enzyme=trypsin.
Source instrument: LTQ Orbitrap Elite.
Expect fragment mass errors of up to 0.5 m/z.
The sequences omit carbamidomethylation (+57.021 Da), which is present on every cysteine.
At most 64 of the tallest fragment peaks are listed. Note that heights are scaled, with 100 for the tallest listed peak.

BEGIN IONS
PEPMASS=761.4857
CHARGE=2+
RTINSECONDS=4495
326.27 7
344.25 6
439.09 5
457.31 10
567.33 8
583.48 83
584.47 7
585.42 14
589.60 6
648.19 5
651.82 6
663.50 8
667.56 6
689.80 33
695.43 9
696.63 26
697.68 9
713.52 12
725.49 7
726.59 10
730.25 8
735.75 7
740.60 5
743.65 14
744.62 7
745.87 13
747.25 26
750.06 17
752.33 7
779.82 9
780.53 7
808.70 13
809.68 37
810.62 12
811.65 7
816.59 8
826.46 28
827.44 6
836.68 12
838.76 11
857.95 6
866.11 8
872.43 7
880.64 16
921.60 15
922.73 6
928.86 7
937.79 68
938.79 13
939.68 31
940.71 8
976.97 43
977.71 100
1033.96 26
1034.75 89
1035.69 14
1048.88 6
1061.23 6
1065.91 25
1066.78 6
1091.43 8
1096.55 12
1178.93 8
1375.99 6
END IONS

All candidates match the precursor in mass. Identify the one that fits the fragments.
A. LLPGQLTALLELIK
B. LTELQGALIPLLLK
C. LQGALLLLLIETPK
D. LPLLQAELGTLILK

Select B (LTELQGALIPLLLK).

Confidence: near certain
Annotation: y5 (583.48) | y6 (696.63) | y7 (809.68) | y8 (880.64) | y9 (937.79) | y10 (1065.91) | y11 (1178.93) | b3 (344.25) | b4 (457.31) | b5 (585.42) | b7 (713.52) | b8 (826.46) | b9 (939.68) | b13 (1375.99) | y10-NH3 (1048.88) | b3-H2O (326.27) | b5-H2O (567.33) | b7-H2O (695.43) | b9-H2O (921.60) | y5 M+1 (584.47) | y6 M+1 (697.68) | y7 M+1 (810.62) | b8 M+1 (827.44) | y9 M+1 (938.79) | b9 M+1 (940.71) | y10 M+1 (1066.78)